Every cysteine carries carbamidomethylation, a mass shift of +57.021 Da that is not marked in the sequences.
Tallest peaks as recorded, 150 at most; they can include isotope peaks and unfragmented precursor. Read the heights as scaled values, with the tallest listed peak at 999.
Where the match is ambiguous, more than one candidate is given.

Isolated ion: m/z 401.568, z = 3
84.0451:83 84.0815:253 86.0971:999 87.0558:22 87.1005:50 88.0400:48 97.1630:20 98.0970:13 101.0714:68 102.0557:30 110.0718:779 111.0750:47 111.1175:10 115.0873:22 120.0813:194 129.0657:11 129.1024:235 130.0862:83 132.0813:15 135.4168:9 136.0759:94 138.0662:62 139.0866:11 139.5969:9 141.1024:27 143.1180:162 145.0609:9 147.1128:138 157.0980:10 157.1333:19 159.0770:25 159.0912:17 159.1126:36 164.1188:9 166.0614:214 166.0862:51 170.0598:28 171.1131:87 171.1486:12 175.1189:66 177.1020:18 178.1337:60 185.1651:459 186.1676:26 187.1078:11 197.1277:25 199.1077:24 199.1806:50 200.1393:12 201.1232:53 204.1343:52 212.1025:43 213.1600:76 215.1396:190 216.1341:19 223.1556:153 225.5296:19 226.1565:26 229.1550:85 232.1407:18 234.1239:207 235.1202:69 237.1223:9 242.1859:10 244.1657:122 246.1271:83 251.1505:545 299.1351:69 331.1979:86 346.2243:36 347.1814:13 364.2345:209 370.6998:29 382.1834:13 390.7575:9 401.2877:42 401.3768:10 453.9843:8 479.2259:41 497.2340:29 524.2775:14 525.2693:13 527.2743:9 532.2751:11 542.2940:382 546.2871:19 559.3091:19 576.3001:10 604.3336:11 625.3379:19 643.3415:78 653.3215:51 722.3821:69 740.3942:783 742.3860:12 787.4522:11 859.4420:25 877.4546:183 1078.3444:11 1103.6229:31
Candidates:
- VILHPTPNSPK: very strong
Modified residues: none
Theoretical neutral mass: 1201.6819 Da
Bonds covered: 9 of 10
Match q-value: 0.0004
From protein: Calcium-dependent secretion activator 1 (Cadps, Q80TJ1)
Location: 478-488
Order not shown by the fragments: P7-N8
Identified fragments: 84.0815 [imm K-NH3] | 86.0971 [imm L/I] | 87.0558 [imm N] | 87.1005 [imm L/I iso1] | 110.0718 [imm H] | 111.0750 [imm H iso1] | 129.1024 [y1-H2O] | 130.0862 [y1-NH3] | 147.1128 [y1] | 157.0980 [y3-H2O++] | 171.1131 [internal PT-CO] | 185.1651 [a2] | 186.1676 [a2 iso1] | 199.1077 [internal PT] | 212.1025 [internal PN] | 213.1600 [b2] | 223.1556 [internal LH-CO] | 226.1565 [y2-H2O] | 235.1202 [internal HP] | 244.1657 [y2] | 251.1505 [internal LH] | 299.1351 [internal PNS] | 331.1979 [y3] | 364.2345 [internal ILH] | 370.6998 [y7++] | 497.2340 [internal PTPNS] | 524.2775 [y5-H2O] | 525.2693 [y5-NH3] | 542.2940 [y5] | 643.3415 [y6] | 722.3821 [y7-H2O] | 740.3942 [y7] | 859.4420 [y8-H2O] | 877.4546 [y8] | 1103.6229 [y10]

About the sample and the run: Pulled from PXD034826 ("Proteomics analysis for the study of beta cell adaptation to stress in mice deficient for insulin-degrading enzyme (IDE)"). Origin (species): Mus musculus. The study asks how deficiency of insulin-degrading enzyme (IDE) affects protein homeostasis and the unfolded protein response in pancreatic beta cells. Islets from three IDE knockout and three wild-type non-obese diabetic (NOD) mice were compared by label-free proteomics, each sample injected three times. The sample: strain: NOD; material: pancreatic islets. Proteolysis: trypsin. The mass spectrometer used for acquisition was timsTOF. Where isotope peaks gave a fragment's charge, it was converted to its singly charged m/z.